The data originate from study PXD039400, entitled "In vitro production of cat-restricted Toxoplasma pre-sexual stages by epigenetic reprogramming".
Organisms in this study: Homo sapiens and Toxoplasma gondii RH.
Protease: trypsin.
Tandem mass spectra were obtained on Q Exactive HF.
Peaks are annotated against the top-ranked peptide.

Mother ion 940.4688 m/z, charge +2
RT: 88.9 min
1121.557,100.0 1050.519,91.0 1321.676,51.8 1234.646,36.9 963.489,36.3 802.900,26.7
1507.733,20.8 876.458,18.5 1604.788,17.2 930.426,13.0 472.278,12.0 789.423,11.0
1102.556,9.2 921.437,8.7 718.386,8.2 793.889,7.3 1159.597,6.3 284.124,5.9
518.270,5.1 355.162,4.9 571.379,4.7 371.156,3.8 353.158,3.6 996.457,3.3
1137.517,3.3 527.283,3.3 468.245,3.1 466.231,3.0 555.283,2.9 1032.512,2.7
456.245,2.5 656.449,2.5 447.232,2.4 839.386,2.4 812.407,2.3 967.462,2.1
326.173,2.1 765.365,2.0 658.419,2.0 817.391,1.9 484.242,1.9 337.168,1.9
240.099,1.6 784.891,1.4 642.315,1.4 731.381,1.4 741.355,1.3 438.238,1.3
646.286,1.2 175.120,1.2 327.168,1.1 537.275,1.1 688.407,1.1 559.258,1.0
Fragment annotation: 175.120: y1, 284.124: internal-PGE, 355.162: internal-APGE, 371.156: internal-PGES, 447.232: y5, 484.242: internal-PGESL, 518.270: y6, 555.283: internal-PGESLA, 559.258: b6, 646.286: b7, 718.386: y8, 741.355: b8-H2O, 789.423: y9, 793.889: y18-H2O(2+), 802.900: y18(2+), 876.458: y10, 963.489: y11, 1032.512: y12-H2O, 1050.519: y12, 1121.557: y13, 1234.646: y14, 1321.676: y15, 1507.733: y17, 1604.788: y18
Matches: {"FGAPGESLASSSASLASGGAR": "fairly high"}
Modifications: none
Precursor error: +8.4 ppm
Cleavages seen: 13 of 20
Taxon: Toxoplasma gondii
Precursor neutral mass: 1878.923 Da